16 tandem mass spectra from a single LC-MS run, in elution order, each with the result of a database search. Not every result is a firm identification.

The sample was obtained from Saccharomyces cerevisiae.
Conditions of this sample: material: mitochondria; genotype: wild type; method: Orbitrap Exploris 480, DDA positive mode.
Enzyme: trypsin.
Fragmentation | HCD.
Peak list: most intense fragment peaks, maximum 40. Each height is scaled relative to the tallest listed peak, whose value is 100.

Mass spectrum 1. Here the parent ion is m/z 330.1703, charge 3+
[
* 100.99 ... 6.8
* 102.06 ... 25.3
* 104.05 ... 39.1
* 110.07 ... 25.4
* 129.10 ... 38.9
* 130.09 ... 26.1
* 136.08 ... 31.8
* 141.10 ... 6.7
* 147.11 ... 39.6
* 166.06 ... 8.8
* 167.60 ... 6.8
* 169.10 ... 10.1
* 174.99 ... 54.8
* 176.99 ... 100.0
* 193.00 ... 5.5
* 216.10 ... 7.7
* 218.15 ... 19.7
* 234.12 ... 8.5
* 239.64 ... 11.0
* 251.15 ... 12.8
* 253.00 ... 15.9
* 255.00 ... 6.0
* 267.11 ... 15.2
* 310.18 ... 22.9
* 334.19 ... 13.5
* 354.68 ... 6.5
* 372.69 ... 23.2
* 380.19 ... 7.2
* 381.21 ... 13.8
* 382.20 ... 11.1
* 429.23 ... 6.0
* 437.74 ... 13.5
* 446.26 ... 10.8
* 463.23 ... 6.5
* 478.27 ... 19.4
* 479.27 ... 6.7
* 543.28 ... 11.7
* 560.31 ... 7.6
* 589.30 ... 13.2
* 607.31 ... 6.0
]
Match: MIHEPAYK, probability 0.99
Ion assignments: [(102.06, "imm. E"), (104.05, "imm. M"), (110.07, "imm. H"), (129.10, "y1-H2O"), (130.09, "y1-NH3"), (136.08, "imm. Y"), (147.11, "y1"), (239.64, "y4++"), (310.18, "y2"), (372.69, "y6++"), (380.19, "internal IHE"), (381.21, "y3"), (382.20, "b3"), (429.23, "y7++"), (478.27, "y4"), (589.30, "y5-H2O"), (607.31, "y5")]

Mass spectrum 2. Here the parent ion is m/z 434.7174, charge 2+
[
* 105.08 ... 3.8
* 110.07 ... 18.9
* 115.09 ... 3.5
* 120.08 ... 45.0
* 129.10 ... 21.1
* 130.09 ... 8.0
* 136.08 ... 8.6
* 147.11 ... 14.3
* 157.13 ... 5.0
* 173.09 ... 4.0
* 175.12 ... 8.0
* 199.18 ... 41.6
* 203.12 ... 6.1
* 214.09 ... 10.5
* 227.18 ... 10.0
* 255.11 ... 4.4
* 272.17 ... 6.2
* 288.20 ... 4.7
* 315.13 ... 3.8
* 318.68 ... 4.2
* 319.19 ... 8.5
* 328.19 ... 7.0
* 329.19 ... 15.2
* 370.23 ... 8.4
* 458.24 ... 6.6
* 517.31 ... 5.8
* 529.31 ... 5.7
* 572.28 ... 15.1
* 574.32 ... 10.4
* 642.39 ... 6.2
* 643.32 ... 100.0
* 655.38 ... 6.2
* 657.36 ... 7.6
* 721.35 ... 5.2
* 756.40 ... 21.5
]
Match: none found

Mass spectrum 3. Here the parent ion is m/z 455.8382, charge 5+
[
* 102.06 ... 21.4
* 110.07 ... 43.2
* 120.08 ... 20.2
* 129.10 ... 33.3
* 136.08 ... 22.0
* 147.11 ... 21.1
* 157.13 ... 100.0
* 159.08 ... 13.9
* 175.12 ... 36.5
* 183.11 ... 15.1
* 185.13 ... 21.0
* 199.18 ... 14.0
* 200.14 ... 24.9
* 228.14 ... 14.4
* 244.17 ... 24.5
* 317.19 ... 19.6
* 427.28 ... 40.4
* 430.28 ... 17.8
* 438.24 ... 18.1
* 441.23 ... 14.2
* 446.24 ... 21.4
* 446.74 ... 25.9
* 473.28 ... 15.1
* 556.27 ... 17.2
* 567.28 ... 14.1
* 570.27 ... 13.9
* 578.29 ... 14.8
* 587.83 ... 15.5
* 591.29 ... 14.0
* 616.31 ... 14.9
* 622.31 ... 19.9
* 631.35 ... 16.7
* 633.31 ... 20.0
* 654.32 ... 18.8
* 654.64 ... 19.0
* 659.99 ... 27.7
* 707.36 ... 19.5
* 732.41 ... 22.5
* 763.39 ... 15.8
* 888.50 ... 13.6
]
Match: ALLNNSHLFHQMHTEAQKR, probability 0.90
Ion assignments: [(102.06, "imm. E"), (110.07, "imm. H"), (120.08, "imm. F"), (157.13, "a2"), (175.12, "y1"), (185.13, "b2"), (556.27, "y9-NH3++"), (631.35, "y5"), (633.31, "y10++"), (659.99, "y16+++"), (732.41, "y6"), (763.39, "y12++")]

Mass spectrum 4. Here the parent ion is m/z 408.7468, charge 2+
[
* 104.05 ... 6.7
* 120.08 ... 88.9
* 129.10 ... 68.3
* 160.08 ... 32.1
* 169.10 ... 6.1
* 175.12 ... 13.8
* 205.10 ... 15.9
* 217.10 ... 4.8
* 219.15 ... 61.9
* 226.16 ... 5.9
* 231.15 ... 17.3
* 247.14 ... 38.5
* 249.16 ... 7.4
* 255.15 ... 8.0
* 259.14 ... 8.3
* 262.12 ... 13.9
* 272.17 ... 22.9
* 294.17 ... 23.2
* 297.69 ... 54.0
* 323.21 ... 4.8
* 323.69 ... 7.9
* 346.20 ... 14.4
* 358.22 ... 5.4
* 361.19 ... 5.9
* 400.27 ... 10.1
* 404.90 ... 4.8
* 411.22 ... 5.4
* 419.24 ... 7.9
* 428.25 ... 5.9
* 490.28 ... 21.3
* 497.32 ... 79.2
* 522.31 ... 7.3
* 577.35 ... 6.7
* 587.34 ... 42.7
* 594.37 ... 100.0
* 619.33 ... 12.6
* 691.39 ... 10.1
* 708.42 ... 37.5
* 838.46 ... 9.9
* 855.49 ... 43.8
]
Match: PKTELTK, probability 0.50
Ion assignments: [(129.10, "y1-H2O"), (226.16, "b2"), (490.28, "y4")]

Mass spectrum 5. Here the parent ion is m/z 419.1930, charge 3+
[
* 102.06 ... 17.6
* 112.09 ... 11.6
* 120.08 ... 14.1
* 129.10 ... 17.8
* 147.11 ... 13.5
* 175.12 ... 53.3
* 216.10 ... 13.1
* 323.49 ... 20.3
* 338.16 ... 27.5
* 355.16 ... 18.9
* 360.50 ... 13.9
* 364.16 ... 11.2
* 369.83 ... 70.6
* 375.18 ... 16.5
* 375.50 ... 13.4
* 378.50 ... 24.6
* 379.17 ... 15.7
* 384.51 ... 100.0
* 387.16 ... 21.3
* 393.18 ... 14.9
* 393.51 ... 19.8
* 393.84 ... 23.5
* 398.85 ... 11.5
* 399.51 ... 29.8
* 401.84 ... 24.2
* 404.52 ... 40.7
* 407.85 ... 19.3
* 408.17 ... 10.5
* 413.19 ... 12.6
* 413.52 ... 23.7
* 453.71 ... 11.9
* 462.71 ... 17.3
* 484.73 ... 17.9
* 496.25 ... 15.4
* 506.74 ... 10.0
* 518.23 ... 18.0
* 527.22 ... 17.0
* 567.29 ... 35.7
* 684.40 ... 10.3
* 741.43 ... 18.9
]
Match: unassigned

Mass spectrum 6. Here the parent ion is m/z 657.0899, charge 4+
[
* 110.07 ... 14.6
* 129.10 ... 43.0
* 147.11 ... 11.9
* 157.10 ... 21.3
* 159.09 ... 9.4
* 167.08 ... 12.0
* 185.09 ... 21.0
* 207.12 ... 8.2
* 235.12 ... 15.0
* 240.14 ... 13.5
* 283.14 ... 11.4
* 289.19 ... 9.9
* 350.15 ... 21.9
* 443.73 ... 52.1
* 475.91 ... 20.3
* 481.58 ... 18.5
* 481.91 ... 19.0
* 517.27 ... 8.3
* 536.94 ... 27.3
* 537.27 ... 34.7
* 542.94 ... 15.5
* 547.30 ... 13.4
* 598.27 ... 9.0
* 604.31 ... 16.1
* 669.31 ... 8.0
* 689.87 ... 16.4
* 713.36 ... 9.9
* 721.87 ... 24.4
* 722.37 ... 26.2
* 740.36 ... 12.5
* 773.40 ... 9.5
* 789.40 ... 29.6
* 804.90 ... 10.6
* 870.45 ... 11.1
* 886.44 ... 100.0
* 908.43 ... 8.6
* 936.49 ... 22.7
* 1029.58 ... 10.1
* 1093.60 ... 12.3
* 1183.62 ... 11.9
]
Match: KEKPM(+15.99)LHNVPHDPSLPGQWEAAK, probability 0.90
Ion assignments: [(110.07, "imm. H"), (129.10, "y1-H2O"), (147.11, "y1"), (157.10, "internal PS-CO"), (159.09, "imm. W"), (167.08, "internal PS-H2O"), (185.09, "internal PS"), (207.12, "internal PH-CO"), (235.12, "internal PH"), (240.14, "b2-H2O"), (283.14, "internal PGQ"), (289.19, "y3"), (350.15, "internal PHD"), (443.73, "y8++"), (481.58, "b12+++"), (481.91, "b12+++ isotope"), (542.94, "b14+++"), (547.30, "b9++"), (598.27, "internal PGQWE"), (604.31, "y5"), (669.31, "internal PGQWEA"), (713.36, "b12-NH3++"), (721.87, "b12++"), (722.37, "b12++ isotope"), (789.40, "y7"), (804.90, "b14-H2O++"), (870.45, "b15++"), (886.44, "y8"), (1093.60, "b9"), (1183.62, "y11")]

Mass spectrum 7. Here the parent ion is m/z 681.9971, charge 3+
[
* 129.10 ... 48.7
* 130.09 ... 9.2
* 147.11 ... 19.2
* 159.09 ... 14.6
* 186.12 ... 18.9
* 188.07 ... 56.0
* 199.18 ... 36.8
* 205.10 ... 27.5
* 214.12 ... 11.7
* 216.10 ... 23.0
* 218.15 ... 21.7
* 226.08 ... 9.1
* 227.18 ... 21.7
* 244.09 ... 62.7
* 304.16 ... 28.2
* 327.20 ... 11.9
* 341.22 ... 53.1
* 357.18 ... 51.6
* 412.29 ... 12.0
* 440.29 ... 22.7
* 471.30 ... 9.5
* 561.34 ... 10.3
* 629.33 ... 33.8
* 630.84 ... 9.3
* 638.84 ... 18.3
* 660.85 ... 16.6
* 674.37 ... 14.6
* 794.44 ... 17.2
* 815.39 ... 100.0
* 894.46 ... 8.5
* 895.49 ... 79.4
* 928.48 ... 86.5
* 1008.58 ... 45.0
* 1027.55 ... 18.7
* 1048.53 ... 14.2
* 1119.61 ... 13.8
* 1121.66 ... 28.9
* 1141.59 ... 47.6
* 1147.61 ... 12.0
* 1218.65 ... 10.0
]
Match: none found

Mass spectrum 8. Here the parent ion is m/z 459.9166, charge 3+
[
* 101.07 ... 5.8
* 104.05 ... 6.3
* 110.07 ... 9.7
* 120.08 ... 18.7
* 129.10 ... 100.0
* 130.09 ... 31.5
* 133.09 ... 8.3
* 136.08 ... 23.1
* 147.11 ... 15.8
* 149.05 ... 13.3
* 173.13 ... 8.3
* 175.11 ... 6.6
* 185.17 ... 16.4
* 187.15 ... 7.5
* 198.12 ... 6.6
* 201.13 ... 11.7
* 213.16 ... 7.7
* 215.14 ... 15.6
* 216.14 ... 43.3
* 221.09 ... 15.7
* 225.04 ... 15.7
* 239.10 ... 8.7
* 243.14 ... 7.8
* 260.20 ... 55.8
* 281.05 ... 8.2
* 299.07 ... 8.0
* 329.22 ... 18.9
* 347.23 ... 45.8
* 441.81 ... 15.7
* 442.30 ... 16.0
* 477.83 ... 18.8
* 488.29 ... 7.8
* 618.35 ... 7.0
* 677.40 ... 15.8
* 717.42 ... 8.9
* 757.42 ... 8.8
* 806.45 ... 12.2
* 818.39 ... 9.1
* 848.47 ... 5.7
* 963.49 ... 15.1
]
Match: TTLVDMVDLKDK, probability 0.90
Ion assignments: [(104.05, "imm. M"), (129.10, "y1-H2O"), (130.09, "y1-NH3"), (147.11, "y1"), (175.11, "a2"), (618.35, "y5"), (717.42, "y6"), (848.47, "y7"), (963.49, "y8")]

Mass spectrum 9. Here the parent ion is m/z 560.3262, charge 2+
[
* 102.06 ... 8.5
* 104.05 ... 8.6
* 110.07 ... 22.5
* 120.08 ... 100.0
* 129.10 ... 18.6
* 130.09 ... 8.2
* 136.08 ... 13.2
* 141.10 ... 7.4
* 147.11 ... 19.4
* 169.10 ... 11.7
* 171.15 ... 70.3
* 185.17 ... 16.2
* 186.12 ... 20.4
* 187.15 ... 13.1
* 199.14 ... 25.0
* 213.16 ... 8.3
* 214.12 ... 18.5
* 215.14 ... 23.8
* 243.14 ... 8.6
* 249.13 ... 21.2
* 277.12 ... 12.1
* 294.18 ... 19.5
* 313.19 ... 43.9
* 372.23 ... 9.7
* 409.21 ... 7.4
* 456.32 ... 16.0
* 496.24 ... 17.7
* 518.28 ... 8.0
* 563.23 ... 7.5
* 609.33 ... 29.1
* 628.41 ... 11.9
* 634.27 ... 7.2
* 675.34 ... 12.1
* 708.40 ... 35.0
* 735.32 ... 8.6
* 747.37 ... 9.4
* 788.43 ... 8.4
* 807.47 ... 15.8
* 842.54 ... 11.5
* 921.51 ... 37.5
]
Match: VVNVVLSDFK, probability 0.99
Ion assignments: [(120.08, "imm. F"), (129.10, "y1-H2O"), (130.09, "y1-NH3"), (147.11, "y1"), (171.15, "a2"), (185.17, "internal VL-CO"), (186.12, "internal VN-CO"), (199.14, "b2"), (213.16, "internal VL"), (214.12, "internal VN"), (294.18, "y2"), (313.19, "b3"), (409.21, "y3"), (496.24, "y4"), (609.33, "y5"), (708.40, "y6"), (807.47, "y7"), (921.51, "y8")]

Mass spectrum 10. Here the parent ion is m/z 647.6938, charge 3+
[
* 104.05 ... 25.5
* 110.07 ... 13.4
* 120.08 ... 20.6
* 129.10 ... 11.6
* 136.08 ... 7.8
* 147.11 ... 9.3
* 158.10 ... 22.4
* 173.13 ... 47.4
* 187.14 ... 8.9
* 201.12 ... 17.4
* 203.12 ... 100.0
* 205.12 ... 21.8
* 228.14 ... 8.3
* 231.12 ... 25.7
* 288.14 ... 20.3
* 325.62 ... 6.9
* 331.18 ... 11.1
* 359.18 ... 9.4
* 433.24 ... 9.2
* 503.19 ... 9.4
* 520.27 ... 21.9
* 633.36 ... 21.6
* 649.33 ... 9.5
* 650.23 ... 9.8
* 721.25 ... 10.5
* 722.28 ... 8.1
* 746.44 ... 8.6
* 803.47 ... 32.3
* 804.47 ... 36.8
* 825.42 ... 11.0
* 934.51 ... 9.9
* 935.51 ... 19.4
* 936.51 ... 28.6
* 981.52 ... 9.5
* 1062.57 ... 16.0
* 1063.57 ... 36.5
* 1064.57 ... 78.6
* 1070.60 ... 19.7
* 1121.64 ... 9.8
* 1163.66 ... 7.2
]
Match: SIFTALHTPTQQIQLSR, probability 0.90
Ion assignments: [(110.07, "imm. H"), (120.08, "imm. F"), (173.13, "a2"), (201.12, "b2"), (520.27, "b5"), (633.36, "b6"), (1070.60, "y9")]

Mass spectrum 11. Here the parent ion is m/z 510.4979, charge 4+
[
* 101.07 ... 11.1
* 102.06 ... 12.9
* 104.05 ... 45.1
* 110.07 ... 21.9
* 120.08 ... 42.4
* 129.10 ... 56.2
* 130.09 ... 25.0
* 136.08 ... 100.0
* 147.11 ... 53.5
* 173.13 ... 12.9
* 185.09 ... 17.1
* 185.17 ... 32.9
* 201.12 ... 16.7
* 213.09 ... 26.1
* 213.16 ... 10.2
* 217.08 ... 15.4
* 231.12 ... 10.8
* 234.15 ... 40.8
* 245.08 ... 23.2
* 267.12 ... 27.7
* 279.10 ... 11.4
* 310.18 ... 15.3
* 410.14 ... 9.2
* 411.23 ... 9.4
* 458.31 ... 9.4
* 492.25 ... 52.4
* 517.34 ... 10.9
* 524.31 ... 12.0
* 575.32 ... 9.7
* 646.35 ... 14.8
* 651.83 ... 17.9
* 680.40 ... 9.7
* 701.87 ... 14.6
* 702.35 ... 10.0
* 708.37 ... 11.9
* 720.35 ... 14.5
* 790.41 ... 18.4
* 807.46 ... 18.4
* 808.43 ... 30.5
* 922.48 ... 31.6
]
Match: MYDEVVFDHLHEITYK, probability 0.90
Ion assignments: [(102.06, "imm. E"), (104.05, "imm. M"), (110.07, "imm. H"), (120.08, "imm. F"), (129.10, "y1-H2O"), (130.09, "y1-NH3"), (136.08, "imm. Y"), (147.11, "y1"), (217.08, "internal DE-CO"), (245.08, "internal DE"), (267.12, "a2"), (279.10, "internal YD"), (310.18, "y2"), (410.14, "b3"), (411.23, "y3"), (524.31, "y4"), (651.83, "y10++"), (790.41, "y6")]

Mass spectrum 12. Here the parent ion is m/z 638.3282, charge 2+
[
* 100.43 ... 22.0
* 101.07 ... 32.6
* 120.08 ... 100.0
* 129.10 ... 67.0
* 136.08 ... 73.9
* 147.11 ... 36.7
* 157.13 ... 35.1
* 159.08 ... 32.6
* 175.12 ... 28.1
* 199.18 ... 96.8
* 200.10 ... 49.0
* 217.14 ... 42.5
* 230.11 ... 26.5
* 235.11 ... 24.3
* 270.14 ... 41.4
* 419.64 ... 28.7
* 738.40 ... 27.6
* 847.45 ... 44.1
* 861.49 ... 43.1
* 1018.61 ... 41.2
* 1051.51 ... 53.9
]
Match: unassigned

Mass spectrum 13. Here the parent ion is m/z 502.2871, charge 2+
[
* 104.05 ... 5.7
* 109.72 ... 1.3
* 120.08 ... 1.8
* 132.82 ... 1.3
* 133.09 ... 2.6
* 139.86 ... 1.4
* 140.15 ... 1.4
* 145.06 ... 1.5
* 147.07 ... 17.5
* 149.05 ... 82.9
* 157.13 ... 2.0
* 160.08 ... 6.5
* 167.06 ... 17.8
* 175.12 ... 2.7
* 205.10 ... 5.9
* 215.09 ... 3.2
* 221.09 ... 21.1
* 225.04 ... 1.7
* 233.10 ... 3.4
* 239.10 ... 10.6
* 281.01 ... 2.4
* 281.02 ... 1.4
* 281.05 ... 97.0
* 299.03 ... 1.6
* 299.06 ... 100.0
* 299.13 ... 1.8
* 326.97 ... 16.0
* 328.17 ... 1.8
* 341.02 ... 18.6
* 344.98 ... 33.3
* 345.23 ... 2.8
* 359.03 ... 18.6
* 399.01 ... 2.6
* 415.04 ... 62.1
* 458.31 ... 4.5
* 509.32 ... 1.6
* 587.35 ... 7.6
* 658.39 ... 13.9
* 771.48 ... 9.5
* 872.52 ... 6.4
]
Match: MTLAELLGR, probability 0.90
Ion assignments: [(104.05, "imm. M"), (175.12, "y1"), (205.10, "a2"), (215.09, "b2-H2O"), (233.10, "b2"), (328.17, "b3-H2O"), (345.23, "y3"), (458.31, "y4"), (587.35, "y5"), (658.39, "y6"), (771.48, "y7"), (872.52, "y8")]

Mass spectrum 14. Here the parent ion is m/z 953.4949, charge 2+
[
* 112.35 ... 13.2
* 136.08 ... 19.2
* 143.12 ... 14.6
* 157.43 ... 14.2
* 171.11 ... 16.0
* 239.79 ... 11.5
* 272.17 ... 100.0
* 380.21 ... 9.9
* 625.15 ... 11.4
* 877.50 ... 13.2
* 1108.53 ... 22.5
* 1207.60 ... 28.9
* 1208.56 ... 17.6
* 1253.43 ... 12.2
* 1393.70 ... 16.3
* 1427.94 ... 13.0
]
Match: GIATGISVVFSNEMLDPR, probability 0.90
Ion assignments: [(143.12, "a2"), (171.11, "b2"), (272.17, "y2"), (1108.53, "y9"), (1207.60, "y10"), (1393.70, "y12")]

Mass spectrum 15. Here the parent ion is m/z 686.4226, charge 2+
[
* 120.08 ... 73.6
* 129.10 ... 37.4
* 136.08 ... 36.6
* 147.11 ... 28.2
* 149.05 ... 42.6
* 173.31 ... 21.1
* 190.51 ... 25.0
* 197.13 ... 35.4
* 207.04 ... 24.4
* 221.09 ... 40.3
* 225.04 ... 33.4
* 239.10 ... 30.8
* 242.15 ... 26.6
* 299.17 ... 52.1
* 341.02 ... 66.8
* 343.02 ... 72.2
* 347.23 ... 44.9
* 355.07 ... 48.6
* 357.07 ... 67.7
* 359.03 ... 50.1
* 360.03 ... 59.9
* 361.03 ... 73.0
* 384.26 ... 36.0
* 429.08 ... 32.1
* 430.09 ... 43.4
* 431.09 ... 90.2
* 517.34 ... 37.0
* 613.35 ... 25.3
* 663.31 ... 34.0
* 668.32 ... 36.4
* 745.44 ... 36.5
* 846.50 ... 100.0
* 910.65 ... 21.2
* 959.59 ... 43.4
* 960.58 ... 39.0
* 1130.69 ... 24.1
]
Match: no peptide assigned

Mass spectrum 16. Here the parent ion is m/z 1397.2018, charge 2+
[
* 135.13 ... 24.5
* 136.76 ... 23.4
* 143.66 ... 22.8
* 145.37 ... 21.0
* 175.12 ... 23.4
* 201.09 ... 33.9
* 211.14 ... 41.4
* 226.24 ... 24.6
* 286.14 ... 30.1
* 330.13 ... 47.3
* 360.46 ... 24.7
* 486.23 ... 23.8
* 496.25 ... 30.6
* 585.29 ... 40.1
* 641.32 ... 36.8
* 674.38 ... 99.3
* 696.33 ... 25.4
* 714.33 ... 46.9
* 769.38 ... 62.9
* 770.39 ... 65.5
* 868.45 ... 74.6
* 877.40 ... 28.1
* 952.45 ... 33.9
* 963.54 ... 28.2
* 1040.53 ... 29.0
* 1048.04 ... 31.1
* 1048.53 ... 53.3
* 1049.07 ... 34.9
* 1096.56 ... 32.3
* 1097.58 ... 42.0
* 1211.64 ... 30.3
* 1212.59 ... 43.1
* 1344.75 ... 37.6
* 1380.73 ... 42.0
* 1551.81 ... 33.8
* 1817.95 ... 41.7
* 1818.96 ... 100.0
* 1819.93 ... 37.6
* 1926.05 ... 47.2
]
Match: AEEVGVEVYPGIAVSDLIYDENNAVK, probability 0.90
Ion assignments: [(201.09, "b2"), (286.14, "internal EVG"), (330.13, "b3"), (486.23, "b5"), (585.29, "b6"), (696.33, "b7-H2O"), (714.33, "b7"), (952.45, "y8"), (1040.53, "y19++"), (1096.56, "y20-NH3++"), (1817.95, "y17")]